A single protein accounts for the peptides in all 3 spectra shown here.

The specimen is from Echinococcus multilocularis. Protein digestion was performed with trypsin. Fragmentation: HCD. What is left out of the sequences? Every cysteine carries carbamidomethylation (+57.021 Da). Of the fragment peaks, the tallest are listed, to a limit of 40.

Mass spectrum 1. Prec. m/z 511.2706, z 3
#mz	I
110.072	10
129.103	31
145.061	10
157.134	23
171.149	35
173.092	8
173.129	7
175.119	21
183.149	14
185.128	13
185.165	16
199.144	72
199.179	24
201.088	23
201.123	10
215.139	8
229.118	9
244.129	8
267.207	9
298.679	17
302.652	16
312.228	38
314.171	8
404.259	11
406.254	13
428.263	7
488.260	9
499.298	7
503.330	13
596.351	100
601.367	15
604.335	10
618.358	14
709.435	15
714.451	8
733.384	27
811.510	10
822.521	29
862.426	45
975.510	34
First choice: SGVEAIIEDDVTKR
Estimated probability: 0.99
Ions assigned: 175.119 -> y1; 404.259 -> y3; 503.330 -> y4; 618.358 -> y5; 733.384 -> y6; 862.426 -> y7; 975.510 -> y8; 488.260 -> y8 2+; 145.061 -> b2; 244.129 -> b3; 314.171 -> internal EAI
Another precursor seems to contribute: VVIIPAGVPR (2+, m/z 510.83): 199.144 -> b2; 312.228 -> b3; 428.263 -> y4; 499.298 -> y5; 596.351 -> y6; 709.435 -> y7; 822.521 -> y8

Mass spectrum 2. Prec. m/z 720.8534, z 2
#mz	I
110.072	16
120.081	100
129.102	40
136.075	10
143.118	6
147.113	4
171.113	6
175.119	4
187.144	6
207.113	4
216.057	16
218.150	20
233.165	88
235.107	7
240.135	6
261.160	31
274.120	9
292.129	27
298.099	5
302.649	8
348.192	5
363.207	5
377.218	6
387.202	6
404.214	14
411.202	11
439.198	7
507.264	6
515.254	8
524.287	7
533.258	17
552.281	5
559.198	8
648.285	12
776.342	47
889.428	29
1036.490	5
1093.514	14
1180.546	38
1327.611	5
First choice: IFSGFIGADEGEKA
Estimated probability: 0.99
Ions assigned: 218.150 -> y2; 404.214 -> y4; 533.258 -> y5; 648.285 -> y6; 776.342 -> y8; 889.428 -> y9; 1036.490 -> y10; 1093.514 -> y11; 1180.546 -> y12; 1327.611 -> y13; 261.160 -> b2; 348.192 -> b3; 552.281 -> b5; 387.202 -> b4-H2O; 233.165 -> a2; 524.287 -> a5; 143.118 -> internal IG-CO; 171.113 -> internal IG; 207.113 -> internal FS-CO; 235.107 -> internal FS; 274.120 -> internal FSG-H2O; 292.129 -> internal FSG; 439.198 -> internal FSGF; 120.081 -> imm(F)

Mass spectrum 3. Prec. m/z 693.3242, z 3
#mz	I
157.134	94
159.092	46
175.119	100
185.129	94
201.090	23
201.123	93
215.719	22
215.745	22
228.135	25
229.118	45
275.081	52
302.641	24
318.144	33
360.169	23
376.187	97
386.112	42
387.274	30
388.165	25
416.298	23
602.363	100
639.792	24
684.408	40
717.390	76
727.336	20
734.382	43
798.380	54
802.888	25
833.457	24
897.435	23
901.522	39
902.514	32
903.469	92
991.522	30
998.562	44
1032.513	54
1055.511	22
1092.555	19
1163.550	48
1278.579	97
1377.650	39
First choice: IAECGGLVDMEWDGELKR
Estimated probability: 0.90
Ions assigned: 175.119 -> y1; 416.298 -> y3; 602.363 -> y5; 717.390 -> y6; 903.469 -> y7; 1032.513 -> y8; 1163.550 -> y9; 1278.579 -> y10; 639.792 -> y10 2+; 1377.650 -> y11; 802.888 -> y14 2+; 185.129 -> b2; 157.134 -> a2; 228.135 -> internal GGL; 275.081 -> internal CGG; 388.165 -> internal CGGL; 159.092 -> imm(W)

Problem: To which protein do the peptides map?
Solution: Glycerol 3 phosphate acyltransferase 3 (EmuJ_000573200, A0A068Y0W2).

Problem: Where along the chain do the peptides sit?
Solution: SGVEAIIEDDVTKR (118-131), IAECGGLVDMEWDGELKR (410-427), IFSGFIGADEGEKA (441-454).

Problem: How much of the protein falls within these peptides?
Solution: The coverage comes to 46 of 454 residues, or 10%.